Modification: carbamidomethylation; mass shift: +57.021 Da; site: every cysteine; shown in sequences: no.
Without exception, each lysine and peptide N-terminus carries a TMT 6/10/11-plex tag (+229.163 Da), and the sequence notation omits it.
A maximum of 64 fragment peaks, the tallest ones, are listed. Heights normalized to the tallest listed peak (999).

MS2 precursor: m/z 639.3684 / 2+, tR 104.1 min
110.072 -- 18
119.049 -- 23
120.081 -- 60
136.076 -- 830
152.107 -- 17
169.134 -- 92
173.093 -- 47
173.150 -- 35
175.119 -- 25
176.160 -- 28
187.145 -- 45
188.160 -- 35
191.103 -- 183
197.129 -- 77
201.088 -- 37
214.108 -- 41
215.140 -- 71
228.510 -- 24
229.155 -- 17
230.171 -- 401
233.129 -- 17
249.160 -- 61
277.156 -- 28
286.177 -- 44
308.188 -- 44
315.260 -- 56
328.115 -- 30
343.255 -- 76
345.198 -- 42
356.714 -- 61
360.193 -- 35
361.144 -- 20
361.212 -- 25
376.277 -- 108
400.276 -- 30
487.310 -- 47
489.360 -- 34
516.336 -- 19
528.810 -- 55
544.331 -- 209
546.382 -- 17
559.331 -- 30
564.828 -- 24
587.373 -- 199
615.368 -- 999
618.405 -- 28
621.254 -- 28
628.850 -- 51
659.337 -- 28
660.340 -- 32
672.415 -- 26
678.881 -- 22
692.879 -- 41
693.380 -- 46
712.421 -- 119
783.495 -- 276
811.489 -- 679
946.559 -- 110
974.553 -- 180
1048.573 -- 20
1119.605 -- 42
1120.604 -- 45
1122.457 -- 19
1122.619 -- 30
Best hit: IGSGAPVYLTA (99%)
Mods: only the fixed ones
Bond coverage: 9 of 10
Observed mass: 1276.722 Da
Specificity: one end was not made by the enzyme
Order not fixed by the main ion series: T10-A11
Peak labels:
m/z 136.076: immonium Y
m/z 169.134: PV-CO internal
m/z 173.093: y2-H2O
m/z 187.145: LT-CO internal
m/z 191.103: y2
m/z 197.129: PV internal
m/z 215.140: LT internal
m/z 230.171: intact tag
m/z 249.160: YL-CO internal
m/z 277.156: YL internal
m/z 286.177: y3-H2O
m/z 315.260: a1
m/z 343.255: b1
m/z 360.193: PVY internal
m/z 400.276: b2
m/z 487.310: b3
m/z 516.336: a4
m/z 544.331: b4
m/z 587.373: a5
m/z 615.368: b5
m/z 712.421: b6
m/z 783.495: a7
m/z 811.489: b7
m/z 946.559: a8
m/z 974.553: b8

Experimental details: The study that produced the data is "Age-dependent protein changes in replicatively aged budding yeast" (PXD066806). In terms of species, the sample is from Saccharomyces cerevisiae. Nuclei isolated with a kit, bead-beaten in urea buffer, reduced, alkylated, methanol/chloroform precipitated, trypsin digested, C18 desalted, TMT labelled and pooled; nano C18 LC, 2 h gradient, Q Exactive HF-X, HCD MS2. Sample details: strain: BY4743 (diploid); material: isolated nuclei. The peptides come from proteins digested with trypsin.